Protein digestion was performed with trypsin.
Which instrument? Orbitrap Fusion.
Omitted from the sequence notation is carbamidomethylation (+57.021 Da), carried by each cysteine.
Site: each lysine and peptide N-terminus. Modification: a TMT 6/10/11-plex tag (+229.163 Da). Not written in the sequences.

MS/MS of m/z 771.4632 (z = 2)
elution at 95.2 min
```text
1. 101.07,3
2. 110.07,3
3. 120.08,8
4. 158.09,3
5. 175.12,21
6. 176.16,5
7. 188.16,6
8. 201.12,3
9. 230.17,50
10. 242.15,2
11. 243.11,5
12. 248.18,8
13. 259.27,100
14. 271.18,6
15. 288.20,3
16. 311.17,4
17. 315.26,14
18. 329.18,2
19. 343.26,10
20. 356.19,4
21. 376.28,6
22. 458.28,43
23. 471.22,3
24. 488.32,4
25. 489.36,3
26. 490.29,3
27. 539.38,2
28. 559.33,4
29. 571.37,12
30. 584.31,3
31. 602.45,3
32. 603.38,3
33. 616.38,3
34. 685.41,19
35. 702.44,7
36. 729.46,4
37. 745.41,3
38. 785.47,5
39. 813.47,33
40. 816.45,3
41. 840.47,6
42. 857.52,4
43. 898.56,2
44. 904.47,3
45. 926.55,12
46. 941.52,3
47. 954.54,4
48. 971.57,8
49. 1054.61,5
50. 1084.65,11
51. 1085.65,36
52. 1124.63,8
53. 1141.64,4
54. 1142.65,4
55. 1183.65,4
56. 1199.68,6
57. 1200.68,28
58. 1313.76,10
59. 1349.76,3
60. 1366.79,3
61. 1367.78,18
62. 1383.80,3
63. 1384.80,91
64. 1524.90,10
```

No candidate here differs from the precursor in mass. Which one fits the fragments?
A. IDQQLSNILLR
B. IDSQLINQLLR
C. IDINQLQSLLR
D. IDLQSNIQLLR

C - IDINQLQSLLR. Series b and y, matched ions: 7 for A, 7 for B, 17 for C and 9 for D.

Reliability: very high, 99%
Peak annotations:
  101.07 imm Q
  158.09 y1-NH3
  175.12 y1
  230.17 tag ion
  271.18 y2-NH3
  288.20 y2
  311.17 internal-LQS-H2O
  315.26 a1
  329.18 internal-LQS
  343.26 b1
  356.19 internal-INQ
  458.28 b2
  471.22 internal-DINQ
  488.32 y4
  571.37 b3
  616.38 y5
  685.41 b4
  729.46 y6
  785.47 a5
  813.47 b5
  857.52 y7
  898.56 a6
  926.55 b6
  954.54 y8-NH3
  971.57 y8
  1054.61 b7
  1084.65 y9
  1141.64 b8
  1142.65 b8 isotope
  1199.68 y10